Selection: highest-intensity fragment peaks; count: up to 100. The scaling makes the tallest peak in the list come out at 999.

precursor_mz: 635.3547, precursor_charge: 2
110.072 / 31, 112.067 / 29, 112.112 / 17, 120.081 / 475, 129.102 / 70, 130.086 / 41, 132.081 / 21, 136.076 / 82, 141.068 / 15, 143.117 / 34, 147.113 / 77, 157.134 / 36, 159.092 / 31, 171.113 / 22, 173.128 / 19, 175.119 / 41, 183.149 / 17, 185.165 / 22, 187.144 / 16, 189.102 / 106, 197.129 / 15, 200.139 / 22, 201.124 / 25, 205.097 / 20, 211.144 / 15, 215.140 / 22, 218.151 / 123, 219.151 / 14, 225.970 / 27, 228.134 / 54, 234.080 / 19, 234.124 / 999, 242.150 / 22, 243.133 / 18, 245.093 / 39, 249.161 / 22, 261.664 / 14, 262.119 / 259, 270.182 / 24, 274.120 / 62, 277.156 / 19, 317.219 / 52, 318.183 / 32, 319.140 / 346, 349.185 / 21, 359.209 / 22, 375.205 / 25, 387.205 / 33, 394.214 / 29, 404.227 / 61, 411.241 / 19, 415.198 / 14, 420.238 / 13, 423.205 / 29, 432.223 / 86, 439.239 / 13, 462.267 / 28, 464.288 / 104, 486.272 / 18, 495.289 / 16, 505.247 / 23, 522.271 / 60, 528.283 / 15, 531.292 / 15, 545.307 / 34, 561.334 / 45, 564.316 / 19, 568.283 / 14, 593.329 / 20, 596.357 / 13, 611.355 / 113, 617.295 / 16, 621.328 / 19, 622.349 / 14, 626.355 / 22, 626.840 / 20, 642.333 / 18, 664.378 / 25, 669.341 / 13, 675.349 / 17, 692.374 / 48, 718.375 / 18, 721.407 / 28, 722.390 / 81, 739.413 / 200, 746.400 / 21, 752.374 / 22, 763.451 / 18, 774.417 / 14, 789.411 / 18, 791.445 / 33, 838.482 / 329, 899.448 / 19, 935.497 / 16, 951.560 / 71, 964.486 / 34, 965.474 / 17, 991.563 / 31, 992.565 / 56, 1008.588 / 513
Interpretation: [Carbamidomethyl]-GFGLVQFFVAK [tentative, 50%] / something else [tentative, 50%]
Peaks accounted for:
| m/z | ion |
|---|---|
| 234.124 | a2 |
| 1008.588 | y9 |
| 120.081 | immonium F |
| 319.140 | b3 |
| 838.482 | y7 |
| 262.119 | b2 |
| 739.413 | y6 |
| 218.151 | y2 |
| 611.355 | y5 |
| 464.288 | y4 |
| 432.223 | b4 |
| 722.390 | y6-NH3 |
| 147.113 | y1 |
| 951.560 | y8 |
| 129.102 | y1-H2O |
| 404.227 | a4 |
| 522.271 | int(VQFF) |
| 228.134 | int(VQ) |
| 317.219 | y3 |
| 130.086 | y1-NH3 |
| 143.117 | int(GL-CO) |
| 318.183 | int(FGL) |
| 991.563 | y9-NH3 |
| 423.205 | int(QFF) |
| 394.214 | int(FFV) |
| 201.124 | y2-NH3 |
| 375.205 | int(VQF) |
| 270.182 | int(GLV) |
| 200.139 | y2-H2O |
| 626.355 | parent-H2O²⁺ |
| 171.113 | int(GL) |
| 626.840 | parent-NH3²⁺ |
| 205.097 | int(FG) |
| 531.292 | b5 |

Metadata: Sample origin: Scophthalmus maximus. Sample details: material: liver lipid droplets; time: 48 hours post-injection; treatment: PBS injection (control). Proteolysis was carried out with trypsin. These are HCD spectra acquired on Q Exactive HF.